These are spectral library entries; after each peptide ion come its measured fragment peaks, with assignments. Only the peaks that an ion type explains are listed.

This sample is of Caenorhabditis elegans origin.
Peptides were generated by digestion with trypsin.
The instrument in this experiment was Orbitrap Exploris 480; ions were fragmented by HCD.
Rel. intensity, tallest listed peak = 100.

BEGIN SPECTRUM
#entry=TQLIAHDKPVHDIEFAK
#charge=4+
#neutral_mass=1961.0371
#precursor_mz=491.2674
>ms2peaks
859.423 / 13 "y7"; 754.382 / 42 "y13(2+) isotope"; 753.885 / 37 "y13(2+)"; 722.370 / 25 "y6"; 718.373 / 28 "y12(2+)";
592.332 / 12 "y10(2+)"; 578.316 / 72 "y15(3+)"; 540.953 / 20 "y14(3+) isotope"; 540.618 / 18 "y14(3+)"; 502.923 / 42 "y13(3+)";
494.258 / 10 "y4"; 476.252 / 11 "y4-18"; 430.220 / 27 "y7(2+)"; 365.219 / 13 "y3"; 348.190 / 30 "y3-17";
230.112 / 45 "b2"; 218.149 / 12 "y2"; 212.101 / 11 "b2-18"; 202.119 / 10 "a2"; 201.122 / 16 "y2-17";
147.112 / 36 "y1"; 130.086 / 22 "y1-17"; 129.102 / 36 "y1-18"; 120.080 / 100 "Imm-F"
END SPECTRUM
Probability correct: 99%

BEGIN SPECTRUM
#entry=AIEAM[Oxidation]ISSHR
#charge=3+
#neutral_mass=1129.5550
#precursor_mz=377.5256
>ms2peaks
753.397 / 2 "y7-64"; 746.358 / 6 "y6"; 728.345 / 2 "y6-18"; 682.357 / 8 "y6-64"; 599.323 / 39 "y5";
486.239 / 66 "y4"; 473.719 / 7 "y8(2+)"; 469.211 / 3 "y4-17"; 468.228 / 3 "y4-18"; 464.716 / 13 "y8-18(2+)";
441.722 / 6 "y8-64(2+)"; 409.201 / 10 "y7(2+)"; 399.207 / 18 "y3"; 373.682 / 11 "y6(2+)"; 348.119 / 7 "internal EAM[Oxidation]";
341.683 / 7 "y6-64(2+)"; 330.110 / 28 "internal EAM[Oxidation]-18"; 314.168 / 2 "b3"; 312.174 / 6 "y2"; 243.624 / 2 "y4(2+)";
243.134 / 3 "internal IE"; 219.079 / 7 "internal AM[Oxidation]"; 215.137 / 3 "internal IE-28"; 201.085 / 4 "internal EA"; 185.128 / 15 "b2";
183.075 / 5 "internal EA-18"; 175.118 / 20 "y1"; 173.091 / 8 "internal EA-28"; 158.092 / 2 "y1-17"; 157.133 / 100 "a2"
END SPECTRUM
Probability correct: 99%

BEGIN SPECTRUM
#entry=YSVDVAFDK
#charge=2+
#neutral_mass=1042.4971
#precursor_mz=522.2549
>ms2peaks
880.437 / 34 "y8"; 862.426 / 3 "y8-18"; 793.405 / 30 "y7"; 694.337 / 27 "y6"; 677.317 / 2 "y6-17";
579.312 / 15 "y5"; 480.244 / 16 "y4"; 465.193 / 2 "b4"; 433.206 / 3 "internal DVAF"; 409.207 / 14 "y3";
401.200 / 1 "internal SVDV"; 385.205 / 2 "internal VDVA"; 334.137 / 2 "internal AFD"; 332.159 / 3 "b3-18"; 314.170 / 3 "internal VDV";
302.132 / 4 "internal SVD"; 286.139 / 5 "internal DVA"; 262.138 / 8 "y2"; 251.101 / 19 "b2"; 233.090 / 6 "b2-18";
223.107 / 35 "a2"; 219.111 / 1 "internal AF"; 215.102 / 4 "internal VD"; 187.107 / 4 "internal SV"; 171.113 / 2 "internal VA";
169.096 / 1 "internal SV-18"; 159.113 / 4 "internal SV-28"; 147.112 / 10 "y1"; 136.075 / 100 "Imm-Y"; 130.085 / 4 "y1-17";
129.102 / 26 "y1-18"; 120.080 / 5 "Imm-F"
END SPECTRUM
Probability correct: 99%

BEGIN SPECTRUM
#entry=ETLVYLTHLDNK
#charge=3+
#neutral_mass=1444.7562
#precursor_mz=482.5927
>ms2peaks
1003.513 / 26 "y8"; 840.449 / 34 "y7"; 727.371 / 56 "y6"; 709.357 / 6 "y6-18"; 626.321 / 33 "y5";
608.334 / 7 "y10(2+)"; 551.799 / 22 "y9(2+)"; 502.261 / 68 "y8(2+)"; 493.257 / 10 "y8-18(2+)"; 489.266 / 15 "y4";
467.224 / 12 "internal THLD"; 425.240 / 5 "b4-18"; 420.733 / 16 "y7(2+)"; 412.223 / 5 "y7-17(2+)"; 376.180 / 11 "y3";
366.175 / 8 "internal HLD"; 364.191 / 18 "y6(2+)"; 352.196 / 5 "internal LTH"; 326.169 / 12 "b3-18"; 313.665 / 13 "y5(2+)";
277.154 / 15 "internal YL"; 263.138 / 21 "internal VY"; 261.154 / 46 "y2"; 249.158 / 40 "internal YL-28"; 244.129 / 4 "y2-17";
239.113 / 8 "internal TH"; 235.143 / 27 "internal VY-28"; 231.096 / 9 "b2"; 215.138 / 10 "internal TL"; 213.159 / 12 "internal LV";
213.086 / 19 "b2-18"; 203.101 / 11 "a2"; 197.128 / 5 "internal TL-18"; 187.143 / 17 "internal TL-28"; 185.164 / 38 "internal LV-28";
147.111 / 19 "y1"; 136.075 / 100 "Imm-Y"; 130.086 / 10 "y1-17"; 129.102 / 25 "y1-18"
END SPECTRUM
Probability correct: 99%